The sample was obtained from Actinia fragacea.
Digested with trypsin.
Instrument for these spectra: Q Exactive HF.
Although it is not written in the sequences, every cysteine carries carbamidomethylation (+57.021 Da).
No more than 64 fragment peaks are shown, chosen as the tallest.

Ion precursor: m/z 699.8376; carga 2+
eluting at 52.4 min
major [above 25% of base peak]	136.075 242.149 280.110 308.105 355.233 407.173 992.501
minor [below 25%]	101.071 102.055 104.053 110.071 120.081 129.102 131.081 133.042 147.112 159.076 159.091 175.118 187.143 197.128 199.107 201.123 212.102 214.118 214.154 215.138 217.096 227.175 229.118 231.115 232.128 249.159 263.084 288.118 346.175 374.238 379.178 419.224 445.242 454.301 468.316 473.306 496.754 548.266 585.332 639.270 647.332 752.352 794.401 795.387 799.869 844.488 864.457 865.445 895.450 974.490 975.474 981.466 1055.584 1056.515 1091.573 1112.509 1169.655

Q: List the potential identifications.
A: CFVPTFVENSAK
How sure: confident, 99%

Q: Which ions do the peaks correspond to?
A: [(280.110, "a_2"), (992.501, "y_9"), (308.105, "b_2"), (407.173, "b_3"), (129.102, "y_1-H2O"), (120.081, "Imm-F"), (1091.573, "y_10"), (794.401, "y_7"), (548.266, "y_5"), (379.178, "a_3"), (496.754, "y_9^2+"), (147.112, "y_1"), (133.042, "a_1"), (419.224, "y_4"), (159.076, "internal SA"), (895.450, "y_8"), (975.474, "y_9-NH3"), (229.118, "internal VE"), (974.490, "y_9-H2O"), (131.081, "internal SA-CO"), (102.055, "Imm-E"), (647.332, "y_6"), (346.175, "internal PTF"), (201.123, "y_2-NH3"), (197.128, "internal VP"), (445.242, "internal FVPT"), (199.107, "internal PT")]

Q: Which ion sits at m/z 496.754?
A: The peak at m/z 496.754 comes from y_9^2+, that is, the last 9 residues (PTFVENSAK), charge 2+.

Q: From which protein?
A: Taurochenodeoxycholic 6 alpha-hydroxylase-like (LOC116301021, A0A6P8IGN3, Actinia tenebrosa), residues 163 to 174.